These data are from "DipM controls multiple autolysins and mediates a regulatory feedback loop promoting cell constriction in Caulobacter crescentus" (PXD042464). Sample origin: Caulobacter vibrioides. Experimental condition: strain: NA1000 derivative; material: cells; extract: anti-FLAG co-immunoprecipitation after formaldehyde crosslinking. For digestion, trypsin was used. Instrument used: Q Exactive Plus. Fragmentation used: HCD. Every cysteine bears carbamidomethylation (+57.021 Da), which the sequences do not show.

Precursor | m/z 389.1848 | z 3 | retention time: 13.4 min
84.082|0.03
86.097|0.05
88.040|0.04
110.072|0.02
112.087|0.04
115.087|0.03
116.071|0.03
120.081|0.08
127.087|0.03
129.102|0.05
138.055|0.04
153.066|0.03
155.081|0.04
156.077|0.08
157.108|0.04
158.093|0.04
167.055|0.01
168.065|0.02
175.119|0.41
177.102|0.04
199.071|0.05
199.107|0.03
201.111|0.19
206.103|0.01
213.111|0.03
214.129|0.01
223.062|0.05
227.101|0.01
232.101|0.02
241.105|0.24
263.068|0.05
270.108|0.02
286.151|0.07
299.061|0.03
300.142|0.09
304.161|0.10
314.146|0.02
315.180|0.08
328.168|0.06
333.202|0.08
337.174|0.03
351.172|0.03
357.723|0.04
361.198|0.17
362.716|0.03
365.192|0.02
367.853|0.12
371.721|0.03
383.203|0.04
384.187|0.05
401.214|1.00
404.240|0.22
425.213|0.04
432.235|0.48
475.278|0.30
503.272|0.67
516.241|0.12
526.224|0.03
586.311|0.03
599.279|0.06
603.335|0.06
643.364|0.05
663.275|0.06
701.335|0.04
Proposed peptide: RGFAAM[+15.9949]DPER
ID confidence: very strong
PTMs: oxidation on M6
Elemental formula: C48H76N16O16S
Calculated monoisotopic mass: 1164.5346 Da
Intensity explained: 75%
Bonds covered: 8 of 9
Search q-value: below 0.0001
Protein match: General stress protein GsiB (CCNA_01236, A0A0H3C7G4)
Residues: 21-30
Neutral mass: 1164.533 Da
Matched peaks: 175.119 y1 +R, 304.161 y2 +E, 401.214 y3 +P, 201.111 y3^2+, 516.241 y4 +D, 663.275 y5 +M[+15.9949], 214.129 b2 +RG, 361.198 b3 +F, 432.235 b4 +A, 503.272 b5 +A, 157.108 y1-18, 158.093 y1-17, 286.151 y2-18, 383.203 y3-18, 384.187 y3-17, 599.279 y5-64, 586.311 b6-64, 701.335 b7-64, 333.202 a3, 404.240 a4, 475.278 a5, 367.853 prec-64^3+, 199.107 int PE-28, 227.101 int PE, 263.068 int M[+15.9949]D, 88.040 immonium D, 112.087 immonium R-17, 120.081 immonium F